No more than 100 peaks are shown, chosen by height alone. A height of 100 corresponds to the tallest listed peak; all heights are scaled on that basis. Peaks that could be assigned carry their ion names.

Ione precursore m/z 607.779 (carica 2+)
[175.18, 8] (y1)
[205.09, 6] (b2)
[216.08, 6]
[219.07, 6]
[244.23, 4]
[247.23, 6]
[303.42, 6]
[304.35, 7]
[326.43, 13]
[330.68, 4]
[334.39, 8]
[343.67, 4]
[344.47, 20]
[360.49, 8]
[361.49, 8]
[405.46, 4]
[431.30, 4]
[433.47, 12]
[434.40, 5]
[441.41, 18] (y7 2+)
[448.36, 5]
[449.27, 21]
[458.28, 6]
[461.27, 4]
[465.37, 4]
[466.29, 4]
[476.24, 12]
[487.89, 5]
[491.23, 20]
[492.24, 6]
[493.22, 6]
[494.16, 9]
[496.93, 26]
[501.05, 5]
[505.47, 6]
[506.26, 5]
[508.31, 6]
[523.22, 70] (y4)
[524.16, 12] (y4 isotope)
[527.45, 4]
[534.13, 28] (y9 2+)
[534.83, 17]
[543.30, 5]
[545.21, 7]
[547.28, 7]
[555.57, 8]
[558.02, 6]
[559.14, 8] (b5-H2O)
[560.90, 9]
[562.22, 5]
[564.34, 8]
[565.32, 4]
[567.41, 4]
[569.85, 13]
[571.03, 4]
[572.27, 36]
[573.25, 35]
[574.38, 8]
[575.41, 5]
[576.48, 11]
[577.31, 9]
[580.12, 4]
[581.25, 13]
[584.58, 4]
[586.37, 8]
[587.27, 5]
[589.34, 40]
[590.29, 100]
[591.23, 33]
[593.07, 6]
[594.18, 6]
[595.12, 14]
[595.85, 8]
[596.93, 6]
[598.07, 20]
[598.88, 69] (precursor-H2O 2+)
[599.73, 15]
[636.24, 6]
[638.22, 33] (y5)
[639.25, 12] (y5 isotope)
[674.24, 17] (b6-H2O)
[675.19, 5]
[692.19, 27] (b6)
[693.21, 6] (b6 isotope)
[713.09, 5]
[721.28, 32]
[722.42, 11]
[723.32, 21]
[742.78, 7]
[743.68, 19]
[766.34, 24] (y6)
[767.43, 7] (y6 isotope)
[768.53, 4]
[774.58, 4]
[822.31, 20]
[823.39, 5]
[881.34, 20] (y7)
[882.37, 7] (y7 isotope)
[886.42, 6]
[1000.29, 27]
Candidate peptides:
#1 FGEDKDYGQR (90%)
Modified residues: none | Molecular formula: C52H75N15O19 | Monoisotopic mass: 1213.5364 Da | Intensity explained: 28% | Bond coverage: 7 of 9 | Source protein: Ubiquitin thioesterase OTU (BEMITA_LOCUS14049, A0A9P0FAW6) | Protein positions: 208-217

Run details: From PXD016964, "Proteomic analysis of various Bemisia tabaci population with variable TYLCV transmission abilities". The sample under study is from Bemisia tabaci. Experimental condition: material: whole adult insects; medium: cotton seedlings. Digestion: trypsin. Source instrument: LTQ Orbitrap Velos. Fragment masses are of low resolution, good to about 0.5 m/z.